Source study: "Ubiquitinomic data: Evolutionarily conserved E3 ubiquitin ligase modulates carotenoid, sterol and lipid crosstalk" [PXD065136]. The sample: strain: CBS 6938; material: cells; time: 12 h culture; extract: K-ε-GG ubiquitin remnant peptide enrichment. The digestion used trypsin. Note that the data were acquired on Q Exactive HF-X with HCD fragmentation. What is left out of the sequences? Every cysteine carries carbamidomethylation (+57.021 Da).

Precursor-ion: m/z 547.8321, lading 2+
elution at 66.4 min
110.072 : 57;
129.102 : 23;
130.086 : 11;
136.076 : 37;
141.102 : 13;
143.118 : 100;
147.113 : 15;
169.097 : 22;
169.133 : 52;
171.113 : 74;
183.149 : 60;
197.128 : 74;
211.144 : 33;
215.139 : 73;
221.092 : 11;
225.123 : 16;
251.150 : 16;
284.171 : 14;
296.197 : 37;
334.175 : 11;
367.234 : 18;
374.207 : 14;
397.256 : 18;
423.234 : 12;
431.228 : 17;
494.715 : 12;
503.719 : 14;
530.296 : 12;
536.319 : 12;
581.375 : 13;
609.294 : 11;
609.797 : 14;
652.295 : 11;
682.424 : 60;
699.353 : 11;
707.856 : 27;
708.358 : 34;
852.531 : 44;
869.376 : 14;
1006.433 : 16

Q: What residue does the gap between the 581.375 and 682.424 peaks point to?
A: Gap of 101.049 observed, consistent with residue mass 101.048 for threonine (T).

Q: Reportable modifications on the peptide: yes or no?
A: Modifications to report: none.

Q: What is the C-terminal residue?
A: K = lysine.

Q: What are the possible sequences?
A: EIGITALHIK 99%

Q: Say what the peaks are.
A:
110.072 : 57 immonium H;
129.102 : 23 y1-H2O;
130.086 : 11 y1-NH3;
136.076 : 37 n/a;
141.102 : 13 n/a;
143.118 : 100 n/a;
147.113 : 15 y1;
169.097 : 22 n/a;
169.133 : 52 n/a;
171.113 : 74 n/a;
183.149 : 60 n/a;
197.128 : 74 n/a;
211.144 : 33 n/a;
215.139 : 73 a2;
221.092 : 11 n/a;
225.123 : 16 b2-H2O;
251.150 : 16 n/a;
284.171 : 14 n/a;
296.197 : 37 n/a;
334.175 : 11 n/a;
367.234 : 18 n/a;
374.207 : 14 n/a;
397.256 : 18 y3;
423.234 : 12 internal TALH;
431.228 : 17 n/a;
494.715 : 12 n/a;
503.719 : 14 n/a;
530.296 : 12 n/a;
536.319 : 12 n/a;
581.375 : 13 y5;
609.294 : 11 n/a;
609.797 : 14 n/a;
652.295 : 11 n/a;
682.424 : 60 y6;
699.353 : 11 n/a;
707.856 : 27 n/a;
708.358 : 34 n/a;
852.531 : 44 y8;
869.376 : 14 n/a;
1006.433 : 16 n/a

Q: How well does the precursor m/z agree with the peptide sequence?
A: The m/z calculates to 547.8320, so the error is +0.1 ppm.